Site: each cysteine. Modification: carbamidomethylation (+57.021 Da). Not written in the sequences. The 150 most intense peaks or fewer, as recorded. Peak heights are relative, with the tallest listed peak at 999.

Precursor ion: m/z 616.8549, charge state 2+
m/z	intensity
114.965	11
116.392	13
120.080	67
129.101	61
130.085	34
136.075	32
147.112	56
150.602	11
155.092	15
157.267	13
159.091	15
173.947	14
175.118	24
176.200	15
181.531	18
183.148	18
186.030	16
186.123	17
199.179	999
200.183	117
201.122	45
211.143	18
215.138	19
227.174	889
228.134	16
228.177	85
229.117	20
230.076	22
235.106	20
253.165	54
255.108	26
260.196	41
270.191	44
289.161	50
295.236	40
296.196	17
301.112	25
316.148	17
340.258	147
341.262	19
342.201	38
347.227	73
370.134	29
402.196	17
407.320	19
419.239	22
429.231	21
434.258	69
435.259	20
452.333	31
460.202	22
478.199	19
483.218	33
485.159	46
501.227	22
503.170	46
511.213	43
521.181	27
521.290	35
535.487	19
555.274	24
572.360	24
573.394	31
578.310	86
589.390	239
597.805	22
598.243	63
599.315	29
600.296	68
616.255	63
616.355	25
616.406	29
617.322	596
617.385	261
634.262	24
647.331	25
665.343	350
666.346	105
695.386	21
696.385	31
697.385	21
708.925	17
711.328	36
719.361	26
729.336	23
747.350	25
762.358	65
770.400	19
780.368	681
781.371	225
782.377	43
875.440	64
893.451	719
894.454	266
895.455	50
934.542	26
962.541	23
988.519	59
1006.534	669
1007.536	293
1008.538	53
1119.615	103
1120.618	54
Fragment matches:
129.101: y1-18
130.085: y1-17
147.112: y1
199.179: a2
200.183: a2+i
201.122: internal-SI
227.174: b2
228.177: b2+i
229.117: internal-IN(+0.98)
260.196: y2
316.148: internal-IN(+0.98)S
340.258: b3
341.262: b3+i
342.201: internal-IIN(+0.98)
347.227: y3
429.231: internal-IIN(+0.98)S
434.258: y4
435.259: y4+i
521.290: y5
578.310: y6
647.331: y7-18
665.343: y7
666.346: y7+i
762.358: y8-18
780.368: y8
781.371: y8+i
782.377: y8+2i
875.440: y9-18
893.451: y9
894.454: y9+i
895.455: y9+2i
988.519: y10-18
1006.534: y10
1007.536: y10+i
1008.538: y10+2i
1119.615: y11
1120.618: y11+i
Hits: {"ILIIN(+0.98)SGSSSIK": 0.99}
Calculated monoisotopic mass: 1231.7024 Da; Cleavages seen: 11 of 11; Source protein: Acetate kinase (ackA, A5FE24); Position in protein: 3-14; Taxon: Flavobacterium johnsoniae; Precursor neutral mass: 1231.695 Da; Order not fixed by the main ion series: none

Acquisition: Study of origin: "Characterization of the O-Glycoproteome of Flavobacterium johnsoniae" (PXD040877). Biological source: Flavobacterium johnsoniae UW101. Recorded for this sample: strain: UW101; material: soluble fraction; extract: SDS-PAGE gel bands, trypsin digest. The protease here was trypsin. Instrument | Orbitrap Fusion Lumos.